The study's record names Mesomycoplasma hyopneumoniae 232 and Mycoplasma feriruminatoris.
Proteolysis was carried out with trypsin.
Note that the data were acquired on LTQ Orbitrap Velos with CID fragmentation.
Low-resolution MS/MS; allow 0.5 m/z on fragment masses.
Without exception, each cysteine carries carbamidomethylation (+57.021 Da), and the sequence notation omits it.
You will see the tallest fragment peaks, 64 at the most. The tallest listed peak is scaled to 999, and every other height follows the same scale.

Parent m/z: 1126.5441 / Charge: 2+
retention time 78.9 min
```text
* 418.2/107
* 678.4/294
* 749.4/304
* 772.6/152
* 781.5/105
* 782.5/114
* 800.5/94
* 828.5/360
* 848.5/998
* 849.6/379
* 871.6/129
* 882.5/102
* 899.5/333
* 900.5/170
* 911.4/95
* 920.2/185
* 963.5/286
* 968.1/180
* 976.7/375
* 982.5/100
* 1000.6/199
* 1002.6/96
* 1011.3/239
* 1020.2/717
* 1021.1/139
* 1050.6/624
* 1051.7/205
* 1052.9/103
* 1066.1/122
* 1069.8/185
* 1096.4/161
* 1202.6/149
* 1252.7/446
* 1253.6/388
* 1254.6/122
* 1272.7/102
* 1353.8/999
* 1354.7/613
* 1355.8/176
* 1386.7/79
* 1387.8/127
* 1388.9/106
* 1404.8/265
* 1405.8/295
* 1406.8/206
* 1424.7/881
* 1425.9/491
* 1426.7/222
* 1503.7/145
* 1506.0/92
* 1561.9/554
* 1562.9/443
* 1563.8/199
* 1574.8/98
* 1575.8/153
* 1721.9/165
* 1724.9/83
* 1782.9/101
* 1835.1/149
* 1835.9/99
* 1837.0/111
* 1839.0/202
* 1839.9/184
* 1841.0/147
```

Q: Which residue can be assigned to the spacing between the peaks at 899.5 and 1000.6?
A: They sit 101.1 apart, and that matches threonine (T) (residue mass 101.0).

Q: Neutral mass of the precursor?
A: By the relation M = (m/z − 1.00728) × 2, M is 2251.074 Da.

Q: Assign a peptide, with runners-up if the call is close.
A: NVSIGGYHATMASDVAFIQDR 0.99

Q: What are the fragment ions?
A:
mz,ion
418.2,y3
678.4,y5
749.4,y6
848.5,y7
963.5,y8
1050.6,y9
1252.7,y11
1353.8,y12
1424.7,y13
1561.9,y14
781.5,y14++
1724.9,y15
1839.0,y17
920.2,y17++
976.7,y18++
1020.2,y19++
1069.8,y20++
828.5,b8
899.5,b9
1000.6,b10
1202.6,b12
1404.8,b14
1503.7,b15
1574.8,b16
1721.9,b17
1835.1,b18
772.6,y14-H2O++
882.5,b9-NH3
982.5,b10-H2O
1272.7,b13-NH3
1386.7,b14-H2O
800.5,a8
871.6,a9
849.6,y7 iso1
900.5,b9 iso1
1051.7,y9 iso1
1253.6,y11 iso1
1354.7,y12 iso1
1425.9,y13 iso1
1562.9,y14 iso1
1835.9,b18 iso1
1839.9,y17 iso1

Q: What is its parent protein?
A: F0F1 ATP synthase subunit beta (FEF30_02980, A0ABD4SXH8, Mesomycoplasma hyopneumoniae), residues 261 to 281; number of other genes with the same peptide: 1.